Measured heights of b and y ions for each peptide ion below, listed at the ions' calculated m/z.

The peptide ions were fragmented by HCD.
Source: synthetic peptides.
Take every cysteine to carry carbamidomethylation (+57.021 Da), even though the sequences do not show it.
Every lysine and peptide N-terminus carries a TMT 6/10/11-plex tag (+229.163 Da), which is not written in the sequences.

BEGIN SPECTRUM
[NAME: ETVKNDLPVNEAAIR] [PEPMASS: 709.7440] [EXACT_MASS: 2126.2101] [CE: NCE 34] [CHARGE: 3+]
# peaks
ion at 175.119, 30 = y(1)
ion at 288.203, 3 = y(2)
ion at 359.213, 13 = b(1)
ion at 430.277, 21 = y(4)
ion at 458.797, 4 = b(4)^2
ion at 460.260, 11 = b(2)
ion at 515.818, 5 = b(5)^2
ion at 559.329, 13 = b(3)
ion at 573.332, 100 = b(6)^2
ion at 629.874, 30 = b(7)^2
ion at 673.363, 8 = y(6)
ion at 678.400, 8 = b(8)^2
ion at 727.935, 7 = b(9)^2
ion at 772.431, 6 = y(7)
ion at 784.952, 12 = y(12)^2
ion at 849.477, 8 = b(11)^2
ion at 869.484, 39 = y(8)
ion at 884.996, 12 = b(12)^2
ion at 920.514, 3 = b(13)^2
ion at 977.057, 5 = b(14)^2
ion at 982.568, 44 = y(9)
ion at 1097.595, 5 = y(10)
ion at 1145.657, 8 = b(6)
ion at 1211.638, 7 = y(11)
ion at 1258.741, 3 = b(7)
ion at 1568.896, 2 = y(12)
END SPECTRUM

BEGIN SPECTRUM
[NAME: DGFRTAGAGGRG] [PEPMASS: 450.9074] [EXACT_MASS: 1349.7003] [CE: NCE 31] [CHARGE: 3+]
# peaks
ion at 345.197, 34 = b(1)
ion at 346.183, 19 = y(4)
ion at 353.198, 39 = b(4)^2
ion at 402.219, 14 = b(2)
ion at 403.722, 8 = b(5)^2
ion at 417.220, 23 = y(5)
ion at 467.751, 6 = b(7)^2
ion at 474.242, 67 = y(6)
ion at 475.252, 17 = y(10)^2
ion at 503.269, 16 = b(8)^2
ion at 503.762, 100 = y(11)^2
ion at 531.780, 14 = b(9)^2
ion at 545.279, 27 = y(7)
ion at 549.287, 18 = b(3)
ion at 560.291, 27 = b(10)^2
ion at 646.327, 39 = y(8)
END SPECTRUM

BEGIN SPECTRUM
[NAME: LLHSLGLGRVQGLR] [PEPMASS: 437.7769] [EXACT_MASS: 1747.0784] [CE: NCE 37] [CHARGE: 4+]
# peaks
ion at 175.119, 21 = y(1)
ion at 297.202, 30 = b(3)^2
ion at 340.718, 19 = b(4)^2
ion at 343.254, 60 = b(1)
ion at 345.224, 8 = y(3)
ion at 364.730, 1 = y(6)^2
ion at 393.241, 7 = y(7)^2
ion at 397.260, 1 = b(5)^2
ion at 425.771, 5 = b(6)^2
ion at 431.590, 2 = y(12)^3
ion at 449.783, 6 = y(8)^2
ion at 456.338, 100 = b(2)
ion at 469.284, 1 = y(13)^3
ion at 473.283, 8 = y(4)
ion at 478.293, 74 = y(9)^2
ion at 482.313, 1 = b(7)^2
ion at 525.330, 1 = b(13)^3
ion at 534.835, 35 = y(10)^2
ion at 572.352, 12 = y(5)
ion at 578.352, 63 = y(11)^2
ion at 593.397, 6 = b(3)
ion at 646.881, 3 = y(12)^2
ion at 680.429, 3 = b(4)
END SPECTRUM

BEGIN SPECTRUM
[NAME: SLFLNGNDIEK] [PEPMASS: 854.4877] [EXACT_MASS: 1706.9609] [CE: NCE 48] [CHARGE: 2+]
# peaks
ion at 317.202, 100 = b(1)
ion at 376.276, 28 = y(1)
ion at 430.286, 64 = b(2)
ion at 505.318, 11 = y(2)
ion at 577.355, 41 = b(3)
ion at 618.402, 10 = y(3)
ion at 690.439, 9 = b(4)
ion at 733.429, 2 = y(4)
ion at 804.482, 4 = b(5)
ion at 904.494, 2 = y(6)
ion at 1018.537, 2 = y(7)
ion at 1090.573, 3 = b(8)
END SPECTRUM

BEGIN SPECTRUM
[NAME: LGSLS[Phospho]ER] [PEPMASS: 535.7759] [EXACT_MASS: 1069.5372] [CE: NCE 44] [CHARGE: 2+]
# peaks
ion at 175.119, 100 = y(1)
ion at 304.162, 11 = y(2)
ion at 343.254, 20 = b(1)
ion at 400.276, 20 = b(2)
ion at 487.308, 83 = b(3)
ion at 600.392, 9 = b(4)
END SPECTRUM

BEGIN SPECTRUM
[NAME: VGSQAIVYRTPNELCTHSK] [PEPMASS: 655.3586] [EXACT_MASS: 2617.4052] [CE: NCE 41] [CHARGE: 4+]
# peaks
ion at 300.687, 20 = y(3)^2
ion at 329.239, 11 = b(1)
ion at 351.211, 6 = y(4)^2
ion at 376.276, 31 = y(1)
ion at 386.260, 5 = b(2)
ion at 431.226, 4 = y(5)^2
ion at 463.308, 100 = y(2)
ion at 473.292, 12 = b(3)
ion at 487.768, 3 = y(6)^2
ion at 600.367, 33 = y(3)
ion at 601.351, 29 = b(4)
ion at 602.356, 16 = b(9)^2
ion at 652.880, 3 = b(10)^2
ion at 657.837, 5 = y(9)^2
ion at 672.388, 39 = b(5)
ion at 701.414, 16 = y(4)
ion at 708.361, 2 = y(10)^2
ion at 758.428, 19 = b(12)^2
ion at 785.472, 15 = b(6)
ion at 822.949, 49 = b(13)^2
ion at 861.445, 13 = y(5)
ion at 879.491, 9 = b(14)^2
ion at 884.540, 7 = b(7)
ion at 917.478, 4 = y(13)^2
ion at 959.506, 5 = b(15)^2
ion at 974.020, 4 = y(14)^2
ion at 974.529, 4 = y(6)
ion at 1010.030, 2 = b(16)^2
ion at 1047.604, 2 = b(8)
END SPECTRUM

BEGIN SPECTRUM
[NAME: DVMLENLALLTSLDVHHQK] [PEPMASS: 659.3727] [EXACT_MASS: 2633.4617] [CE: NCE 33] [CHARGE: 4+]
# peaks
ion at 376.276, 16 = y(1)
ion at 389.730, 16 = y(4)^2
ion at 439.264, 19 = y(5)^2
ion at 504.334, 16 = y(2)
ion at 553.319, 11 = y(7)^2
ion at 575.306, 19 = b(3)
ion at 596.835, 35 = y(8)^2
ion at 641.393, 35 = y(3)
ion at 647.359, 100 = y(9)^2
ion at 688.390, 38 = b(4)
ion at 703.901, 92 = y(10)^2
ion at 760.443, 68 = y(11)^2
ion at 778.452, 16 = y(4)
ion at 795.962, 38 = y(12)^2
ion at 817.433, 41 = b(5)
ion at 931.476, 86 = b(6)
END SPECTRUM

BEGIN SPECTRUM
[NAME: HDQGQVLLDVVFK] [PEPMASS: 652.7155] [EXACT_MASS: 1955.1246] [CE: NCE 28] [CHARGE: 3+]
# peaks
ion at 376.276, 24 = y(1)
ion at 398.201, 36 = b(5)^2
ion at 447.735, 73 = b(6)^2
ion at 482.256, 2 = b(2)
ion at 504.277, 43 = b(7)^2
ion at 523.344, 72 = y(2)
ion at 560.819, 11 = b(8)^2
ion at 610.315, 3 = b(3)
ion at 618.333, 100 = b(9)^2
ion at 622.413, 48 = y(3)
ion at 667.336, 2 = b(4)
ion at 667.867, 15 = b(10)^2
ion at 717.401, 3 = b(11)^2
ion at 721.481, 12 = y(4)
ion at 795.395, 9 = b(5)
ion at 836.508, 25 = y(5)
ion at 894.463, 13 = b(6)
ion at 949.592, 12 = y(6)
ion at 1007.547, 7 = b(7)
ion at 1062.676, 3 = y(7)
ion at 1120.631, 2 = b(8)
ion at 1161.745, 1 = y(8)
ion at 1235.658, 4 = b(9)
ion at 1334.727, 1 = b(10)
END SPECTRUM

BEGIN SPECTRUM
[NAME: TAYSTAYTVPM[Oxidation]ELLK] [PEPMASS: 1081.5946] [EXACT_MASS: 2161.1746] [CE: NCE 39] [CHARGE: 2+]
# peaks
ion at 331.218, 52 = b(1)
ion at 376.276, 100 = y(1)
ion at 402.255, 78 = b(2)
ion at 489.360, 48 = y(2)
ion at 565.318, 60 = b(3)
ion at 602.444, 29 = y(3)
ion at 652.350, 44 = b(4)
ion at 731.486, 18 = y(4)
ion at 753.398, 49 = b(5)
ion at 824.435, 68 = b(6)
ion at 975.575, 9 = y(6)
ion at 987.498, 44 = b(7)
ion at 1088.546, 40 = b(8)
ion at 1187.615, 16 = b(9)
END SPECTRUM

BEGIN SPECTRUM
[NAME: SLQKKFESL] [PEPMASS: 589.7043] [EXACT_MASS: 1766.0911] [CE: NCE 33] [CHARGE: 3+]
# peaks
ion at 317.202, 50 = b(1)
ion at 558.345, 50 = b(3)
ion at 669.413, 50 = y(7)^2
ion at 725.955, 100 = y(8)^2
END SPECTRUM

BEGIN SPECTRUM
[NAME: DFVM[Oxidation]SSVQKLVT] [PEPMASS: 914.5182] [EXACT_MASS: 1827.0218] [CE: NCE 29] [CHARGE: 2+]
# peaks
ion at 345.197, 29 = b(1)
ion at 492.266, 20 = b(2)
ion at 591.334, 26 = b(3)
ion at 689.476, 8 = y(4)
ion at 738.369, 6 = b(4)
ion at 748.913, 33 = b(9)^2
ion at 805.455, 67 = b(10)^2
ion at 817.534, 10 = y(5)
ion at 825.401, 3 = b(5)
ion at 854.989, 100 = b(11)^2
ion at 912.433, 4 = b(6)
ion at 916.603, 5 = y(6)
ion at 1003.635, 8 = y(7)
ion at 1011.502, 4 = b(7)
ion at 1090.667, 10 = y(8)
ion at 1139.560, 3 = b(8)
ion at 1237.702, 5 = y(9)
ion at 1336.771, 2 = y(10)
ion at 1483.839, 3 = y(11)
ion at 1609.902, 3 = b(10)
END SPECTRUM

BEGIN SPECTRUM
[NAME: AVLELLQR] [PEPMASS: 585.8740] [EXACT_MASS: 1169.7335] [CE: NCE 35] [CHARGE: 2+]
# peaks
ion at 175.119, 65 = y(1)
ion at 301.207, 36 = b(1)
ion at 303.178, 6 = y(2)
ion at 400.276, 32 = b(2)
ion at 416.262, 6 = y(3)
ion at 513.360, 25 = b(3)
ion at 529.346, 35 = y(4)
ion at 642.402, 100 = b(4)
ion at 658.388, 13 = y(5)
ion at 755.486, 88 = b(5)
ion at 771.472, 24 = y(6)
ion at 868.570, 41 = b(6)
ion at 870.541, 37 = y(7)
ion at 996.629, 18 = b(7)
END SPECTRUM